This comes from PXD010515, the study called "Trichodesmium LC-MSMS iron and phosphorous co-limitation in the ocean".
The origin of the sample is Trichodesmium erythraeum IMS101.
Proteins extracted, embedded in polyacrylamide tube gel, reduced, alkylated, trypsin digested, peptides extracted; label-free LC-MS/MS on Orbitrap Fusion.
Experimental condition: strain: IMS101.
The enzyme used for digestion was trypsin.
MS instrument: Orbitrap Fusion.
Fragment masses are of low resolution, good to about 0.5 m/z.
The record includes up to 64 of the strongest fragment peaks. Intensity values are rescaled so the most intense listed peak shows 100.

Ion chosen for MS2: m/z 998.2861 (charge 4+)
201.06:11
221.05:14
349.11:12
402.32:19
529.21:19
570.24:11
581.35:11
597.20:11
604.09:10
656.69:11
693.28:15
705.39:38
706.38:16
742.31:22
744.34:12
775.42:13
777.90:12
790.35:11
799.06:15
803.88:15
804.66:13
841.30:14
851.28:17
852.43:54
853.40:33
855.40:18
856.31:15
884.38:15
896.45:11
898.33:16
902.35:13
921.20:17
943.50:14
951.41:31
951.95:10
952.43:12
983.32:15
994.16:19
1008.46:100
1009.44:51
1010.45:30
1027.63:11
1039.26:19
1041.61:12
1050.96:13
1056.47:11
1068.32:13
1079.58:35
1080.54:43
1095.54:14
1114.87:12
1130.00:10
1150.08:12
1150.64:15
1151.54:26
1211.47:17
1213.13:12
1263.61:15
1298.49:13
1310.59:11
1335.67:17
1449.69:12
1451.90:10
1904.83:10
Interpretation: GYQATGITAGLKPSGAEDLALILSNVDAIAAGVFTTTQVR (confidence 0.90)
Elemental formula: C176H289N47O58 | Calculated monoisotopic mass: 3989.1110 Da | Error: +1.1 ppm | Matched intensity: 45% | From protein: Arginine biosynthesis bifunctional protein ArgJ (argJ, Q11AB4) | Position in protein: 16-55 | Observed mass: 3989.115 Da
What each peak is: 402.32 is y3, 705.39 is y6, 852.43 is y7, 1008.46 is y9, 1079.58 is y10, 1150.64 is y11, 1263.61 is y12, 1449.69 is y14, 1080.54 is y21²⁺, 221.05 is b2, 349.11 is b3, 581.35 is b12²⁺, 951.95 is b20²⁺, 902.35 is b10-H2O, 775.42 is b8-NH3 or y15²⁺, 1213.13 is b25-NH3²⁺ or b25-H2O²⁺, 994.16 is precursor-H2O⁴⁺, 706.38 is y6 isotope, 853.40 is y7 isotope, 1009.44 is y9 isotope